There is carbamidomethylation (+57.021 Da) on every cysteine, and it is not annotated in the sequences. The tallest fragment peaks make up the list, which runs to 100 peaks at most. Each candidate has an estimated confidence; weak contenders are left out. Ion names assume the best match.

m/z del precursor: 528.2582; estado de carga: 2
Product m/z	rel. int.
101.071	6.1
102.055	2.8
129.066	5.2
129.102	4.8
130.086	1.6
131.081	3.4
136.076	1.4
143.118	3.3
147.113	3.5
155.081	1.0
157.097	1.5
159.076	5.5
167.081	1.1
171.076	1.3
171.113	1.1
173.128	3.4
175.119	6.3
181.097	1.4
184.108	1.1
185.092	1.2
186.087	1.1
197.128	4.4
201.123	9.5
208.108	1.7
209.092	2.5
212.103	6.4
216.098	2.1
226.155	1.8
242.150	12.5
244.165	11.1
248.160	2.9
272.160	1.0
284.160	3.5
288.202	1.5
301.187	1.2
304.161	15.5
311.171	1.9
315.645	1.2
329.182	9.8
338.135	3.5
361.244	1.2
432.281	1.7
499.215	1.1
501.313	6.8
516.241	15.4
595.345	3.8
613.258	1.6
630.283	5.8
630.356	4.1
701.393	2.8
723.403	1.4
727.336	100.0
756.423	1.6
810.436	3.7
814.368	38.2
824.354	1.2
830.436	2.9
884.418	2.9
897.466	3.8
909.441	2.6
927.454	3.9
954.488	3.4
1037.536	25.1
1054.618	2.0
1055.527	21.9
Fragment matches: y1 +R 175.119, y2 +E 304.161, y4 +PD 516.241, y5 +N 630.283, y5^2 315.645, y6 +P 727.336, y7 +S 814.368, y8 +L 927.454, b2 +GA 129.066, b3 +L 242.150, b4 +S 329.182, y4-NH3 499.215, y5-NH3 613.258, y8-H2O 909.441, b4-H2O 311.171, a2 101.071, a4 301.187, int. SP-CO 157.097, int. SP-H2O 167.081, int. LS-CO 173.128, int. PN-CO 184.108, int. SP 185.092, int. LS 201.123, int. PN 212.103, int. ALS 272.160, imm E 102.055
Proposed sequence: GALSPNPDER (99%)
Modifications: none | Theoretical neutral mass: 1054.5043 Da | Precursor error: -2.4 ppm | Intensity explained: 62% | Bonds covered: 7 of 9 | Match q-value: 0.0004

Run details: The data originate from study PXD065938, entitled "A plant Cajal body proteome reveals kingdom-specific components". Biological source: Nicotiana benthamiana. Conditions of this sample: material: leaf nuclear fractions and isolated Cajal bodies; extract: fluorescence-activated sorted nuclei and particles, crosslink reversed; method: label-free, Orbitrap Exploris 480, top20 HCD; pooled peak list. The digesting enzyme was trypsin. Fragment m/z values are singly charged equivalents where a charge could be assigned, and as recorded otherwise.